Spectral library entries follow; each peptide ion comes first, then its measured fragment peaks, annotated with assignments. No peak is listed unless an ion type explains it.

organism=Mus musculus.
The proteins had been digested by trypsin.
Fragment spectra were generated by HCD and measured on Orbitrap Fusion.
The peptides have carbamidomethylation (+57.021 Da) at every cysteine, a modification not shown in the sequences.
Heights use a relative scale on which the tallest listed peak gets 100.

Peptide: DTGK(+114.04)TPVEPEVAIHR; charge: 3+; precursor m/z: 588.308
102.055 5 Imm-E
169.134 6 int. PV-CO
175.119 12 y1
189.087 13 a2
197.129 6 int. PV
199.107 13 int. TP
217.082 7 b2
227.103 15 int. EP
298.183 5 y5++
300.167 4 int. GK(+114.04)
312.176 8 y2
326.171 11 int. PVE
344.192 4 int. K(+114.04)T
397.207 3 int. PEVA
401.215 9 int. TGK(+114.04)
411.238 32 y7++
425.261 12 y3
427.218 5 int. TPVE
466.751 7 y8-H2O++
496.299 34 y4
516.240 4 b4
573.819 5 y10++
595.368 38 y5
599.277 7 b5-H2O
617.286 10 b5
624.338 6 y11++
724.411 25 y6
726.381 7 b13++
795.395 6 b7-H2O
804.440 4 y7-NH3
813.410 8 b7
821.465 100 y7
924.444 7 b8-H2O
932.500 7 y8-H2O
942.455 8 b8
950.508 17 y8
1049.568 4 y9
1146.631 11 y10
Confidence in the match: 0.99

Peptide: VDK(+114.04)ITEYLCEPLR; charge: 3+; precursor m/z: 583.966
102.054 2 Imm-E
133.043 5 Imm-C(cam)
136.076 32 Imm-Y
175.119 10 y1
183.149 2 int. PL-CO
187.107 2 a2
193.131 2 y3++
203.102 2 int. TE-CO
211.143 2 int. PL
215.103 3 b2
231.098 4 int. TE
262.085 2 int. CE-CO
277.154 2 b4-NH3++
290.081 4 int. CE
328.233 2 int. K(+114.04)I-CO
328.663 2 y5-H2O++
337.667 4 y5++
356.229 3 int. K(+114.04)I
358.171 3 int. DK(+114.04)
368.230 6 y3-NH3
385.255 35 y3
394.208 2 y6++
457.236 5 b3
471.256 3 int. DK(+114.04)I
496.290 5 y4-H2O
514.298 24 y4
570.326 6 b4
586.318 2 int. K(+114.04)ITE
653.363 2 b5-H2O
656.319 2 y5-H2O
657.298 5 y5-NH3
671.366 3 b5
674.328 100 y5
782.404 5 b6-H2O
787.413 30 y6
800.414 15 b6
935.486 2 a7
945.467 5 b7-H2O
950.476 14 y7
963.478 13 b7
1076.565 2 b8
1079.516 5 y8
1180.560 6 y9
1293.642 2 y10
Confidence in the match: 0.99

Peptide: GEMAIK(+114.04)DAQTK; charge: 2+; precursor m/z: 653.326
104.053 31 Imm-M
129.102 15 y1-H2O
130.086 4 y1-NH3
147.113 10 y1
159.076 18 a2
175.090 5 int. MA-CO
187.071 42 b2
203.084 12 int. MA
230.151 4 y2-H2O
248.160 20 y2
318.111 42 b3
358.211 5 y3-H2O
361.152 8 a4
376.219 7 y3
389.149 31 b4
402.714 5 y6++
429.211 5 int. K(+114.04)DA
447.256 26 y4
459.258 13 y7++
494.776 8 y8++
557.268 6 int. K(+114.04)DAQ
560.297 4 y9++
562.282 41 y5
744.370 5 b6
786.417 5 y6-H2O
787.399 5 y6-NH3
804.421 100 y6
899.495 4 y7-H2O
917.504 58 y7
988.540 61 y8
1119.586 19 y9
Confidence in the match: 0.99

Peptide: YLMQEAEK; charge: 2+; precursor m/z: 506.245
104.053 4 Imm-M
129.102 8 y1-H2O
130.086 5 y1-NH3
136.075 98 Imm-Y
147.113 10 y1
249.159 70 a2
258.108 2 int. QE
258.145 5 y2-H2O
260.106 9 int. MQ
276.155 4 y2
277.154 17 b2
312.119 3 int. EAE-H2O
329.144 4 int. QEA
330.130 2 int. EAE
347.192 13 y3
389.149 9 int. MQE
460.184 8 int. MQEA
476.234 14 y4
586.284 5 y5-H2O
587.269 11 y5-NH3
604.293 17 y5
717.323 2 y6-H2O
735.334 100 y6
848.418 31 y7
Confidence in the match: 0.99

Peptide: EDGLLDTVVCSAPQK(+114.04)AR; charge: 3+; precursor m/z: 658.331
102.055 4 a1
133.042 6 Imm-C(cam)
173.128 5 int. TV-CO
175.118 6 y1
201.123 10 int. TV
217.081 7 a2
227.067 12 b2-H2O
229.118 5 int. LD
260.108 4 int. VC
284.087 4 b3-H2O
286.140 5 int. DGL
298.138 10 int. DTV-H2O
302.098 10 b3
316.149 10 int. DTV
330.166 5 int. LDT
357.205 19 y5++
397.172 14 b4-H2O
488.295 7 y3
565.791 5 y9++
616.351 7 y4
696.374 7 y5-NH3
713.406 100 y5
784.446 23 y6
825.406 6 b8-H2O
843.409 7 b8
871.475 49 y7
1031.504 72 y8
1130.572 38 y9
1229.640 7 y10
Confidence in the match: 0.99

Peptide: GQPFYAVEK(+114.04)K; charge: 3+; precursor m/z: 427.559
120.081 35 Imm-F
129.102 13 y1-H2O
130.086 6 y1-NH3
136.076 22 Imm-Y
143.118 8 int. AV-CO
147.113 7 y1
158.092 6 a2
169.061 56 b2-NH3
171.113 10 int. AV
186.087 47 b2
217.133 100 int. PF-CO
235.108 8 int. YA
245.128 54 int. PF
283.143 12 b3
311.139 7 int. FY
354.177 11 int. EK(+114.04)-H2O
371.240 6 y2-H2O
372.187 12 int. EK(+114.04)
382.176 6 int. FYA
389.250 49 y2
408.191 20 int. PFY
463.219 4 int. YAVE
471.257 11 int. VEK(+114.04)
479.230 15 int. PFYA
500.283 26 y3-H2O
518.294 30 y3
617.362 30 y4
688.399 39 y5
851.463 52 y6
998.530 24 y7
Confidence in the match: 0.99